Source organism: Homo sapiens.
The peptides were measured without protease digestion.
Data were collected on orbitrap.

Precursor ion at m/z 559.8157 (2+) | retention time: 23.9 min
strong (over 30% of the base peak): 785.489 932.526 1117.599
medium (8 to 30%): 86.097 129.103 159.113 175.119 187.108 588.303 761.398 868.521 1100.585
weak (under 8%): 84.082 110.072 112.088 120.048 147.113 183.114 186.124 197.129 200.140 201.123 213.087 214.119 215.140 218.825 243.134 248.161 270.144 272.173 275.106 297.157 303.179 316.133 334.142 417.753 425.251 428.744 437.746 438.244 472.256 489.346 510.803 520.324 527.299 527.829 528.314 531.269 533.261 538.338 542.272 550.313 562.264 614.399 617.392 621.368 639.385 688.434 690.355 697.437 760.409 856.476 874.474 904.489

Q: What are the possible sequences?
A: SVM(+15.99)PAQKITK 99%

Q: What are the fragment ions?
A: y1 147.113 | y2 248.161 | y6 688.434 | y7 785.489 | y8 932.526 | b2 187.108 | b3 334.142 | y1-H2O 129.103 | y8-CH4SO 868.521 | b3-CH4SO 270.144 | b3-H2O 316.133 | a2 159.113 | int PAQ 297.157 | int PAQK 425.251 | int PAQKI 538.338 | int PAQKIT 639.385 | immonium K-NH3 84.082 | immonium L/I 86.097